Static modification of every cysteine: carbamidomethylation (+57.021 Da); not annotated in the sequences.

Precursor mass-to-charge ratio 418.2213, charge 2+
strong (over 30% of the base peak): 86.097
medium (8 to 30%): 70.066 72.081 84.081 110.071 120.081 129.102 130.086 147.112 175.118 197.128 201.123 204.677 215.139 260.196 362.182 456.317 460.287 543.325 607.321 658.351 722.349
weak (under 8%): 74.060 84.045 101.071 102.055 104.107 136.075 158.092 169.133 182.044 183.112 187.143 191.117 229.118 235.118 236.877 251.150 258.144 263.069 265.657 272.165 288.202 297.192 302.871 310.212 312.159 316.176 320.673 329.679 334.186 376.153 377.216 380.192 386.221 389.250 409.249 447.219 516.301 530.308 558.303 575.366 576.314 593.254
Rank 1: LN[Deamidated]M[Oxidation]ATLR (prob. 99%)
PTMs: deamidation on N2 and oxidation on M3
Elemental formula: C34H62N10O12S
Mass error: +1.3 ppm
Matched intensity: 40%
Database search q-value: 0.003
Protein: ATP-dependent RNA helicase A (Dhx9, O70133)
Location: 947-953
Taxon: Mus musculus
Neutral mass: 834.428 Da
Residues the ladder does not order: none
Peak labels: [(175.118, "y1"), (288.202, "y2"), (389.250, "y3"), (460.287, "y4"), (607.321, "y5"), (722.349, "y6"), (229.118, "b2"), (376.153, "b3"), (158.092, "y1-17"), (543.325, "y5-64"), (658.351, "y6-64"), (201.123, "a2"), (386.221, "precursor-64^2"), (74.060, "imm. T"), (86.097, "imm. L/I")]

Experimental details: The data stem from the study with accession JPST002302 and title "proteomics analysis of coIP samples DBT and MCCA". The material is from Mus musculus. The sample: treatment: IgG control pull-down. Enzyme: trypsin. Acquisition details: instrument Q Exactive, fragmentation HCD.